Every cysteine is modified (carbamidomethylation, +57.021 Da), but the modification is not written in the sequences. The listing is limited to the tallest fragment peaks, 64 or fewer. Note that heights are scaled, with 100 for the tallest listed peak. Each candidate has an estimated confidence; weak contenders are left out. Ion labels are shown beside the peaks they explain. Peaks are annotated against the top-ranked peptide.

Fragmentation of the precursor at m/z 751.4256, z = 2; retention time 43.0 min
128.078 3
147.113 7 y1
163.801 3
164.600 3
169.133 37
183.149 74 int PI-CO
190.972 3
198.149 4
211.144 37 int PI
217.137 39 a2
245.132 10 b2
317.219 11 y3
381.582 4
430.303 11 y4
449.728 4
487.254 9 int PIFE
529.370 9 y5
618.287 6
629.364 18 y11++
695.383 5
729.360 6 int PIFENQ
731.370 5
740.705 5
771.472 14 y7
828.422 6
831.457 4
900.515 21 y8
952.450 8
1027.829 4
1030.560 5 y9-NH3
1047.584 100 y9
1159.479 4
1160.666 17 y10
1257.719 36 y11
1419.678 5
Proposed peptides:
#1 IMPIFENQVLGIK (99%)
Modified residues: none
Formula: C70H116N16O18S
Monoisotopic mass: 1500.8374 Da
Backbone bonds with an ion: 9 of 12

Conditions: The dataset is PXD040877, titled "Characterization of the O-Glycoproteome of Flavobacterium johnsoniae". The specimen is from Flavobacterium johnsoniae UW101. Recorded for this sample: strain: UW101; extract: SDS-PAGE gel bands, trypsin digest. Proteins were cut into peptides with trypsin. Measurements were performed with Orbitrap Fusion Lumos as the instrument.